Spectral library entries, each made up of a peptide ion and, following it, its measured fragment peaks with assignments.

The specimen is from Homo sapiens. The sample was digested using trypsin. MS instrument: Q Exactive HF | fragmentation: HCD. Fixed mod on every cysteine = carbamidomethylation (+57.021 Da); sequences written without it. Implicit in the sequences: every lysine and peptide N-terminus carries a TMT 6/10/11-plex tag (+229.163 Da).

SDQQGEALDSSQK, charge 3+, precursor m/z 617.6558
MZ 136.08, i 8
MZ 157.06, i 5, id internal-SS-H2O
MZ 157.13, i 22, id internal-AL-CO
MZ 159.08, i 5, id internal-GE-CO
MZ 169.06, i 7, id internal-GE-H2O
MZ 170.04, i 12
MZ 173.15, i 6
MZ 175.07, i 7, id internal-SS
MZ 175.12, i 10
MZ 185.13, i 15, id internal-AL
MZ 187.07, i 33, id internal-GE
MZ 201.09, i 9, id internal-EA
MZ 203.07, i 9, id internal-DS
MZ 208.33, i 6
MZ 208.33, i 7
MZ 229.12, i 10, id internal-LD
MZ 230.17, i 77, id intact tag
MZ 230.18, i 6
MZ 240.10, i 7, id internal-GEA-H2O
MZ 244.16, i 6, id y2-NH3 2+
MZ 258.11, i 9, id internal-GEA
MZ 266.65, i 6
MZ 271.64, i 12
MZ 280.65, i 19
MZ 289.16, i 10
MZ 297.12, i 5
MZ 298.10, i 9
MZ 300.16, i 5, id internal-ALD
MZ 317.20, i 12, id b1
MZ 327.16, i 7
MZ 333.16, i 5
MZ 344.68, i 13
MZ 356.16, i 5
MZ 364.18, i 5
MZ 364.67, i 8
MZ 373.19, i 24
MZ 376.28, i 100, id y1
MZ 414.22, i 5, id b2-H2O
MZ 432.23, i 89, id b2
MZ 449.26, i 25
MZ 473.33, i 7
MZ 487.31, i 25, id y2-NH3
MZ 504.33, i 43, id y2
MZ 530.28, i 8
MZ 532.29, i 13, id a3
MZ 560.29, i 74, id b3
MZ 570.38, i 5
MZ 577.31, i 13
MZ 591.37, i 42, id y3
MZ 660.35, i 18, id a4
MZ 678.40, i 55, id y4
MZ 688.35, i 58, id b4
MZ 711.31, i 6
MZ 728.34, i 8, id b5-NH3
MZ 745.37, i 66, id b5
MZ 775.41, i 11, id y5-H2O
MZ 793.42, i 48, id y5
MZ 846.42, i 39, id a6
MZ 857.38, i 8, id b6-NH3
MZ 874.41, i 88, id b6
MZ 906.51, i 7, id y6
MZ 917.45, i 13, id a7
MZ 945.45, i 46, id b7
MZ 977.55, i 6, id y7
Posterior probability: 99%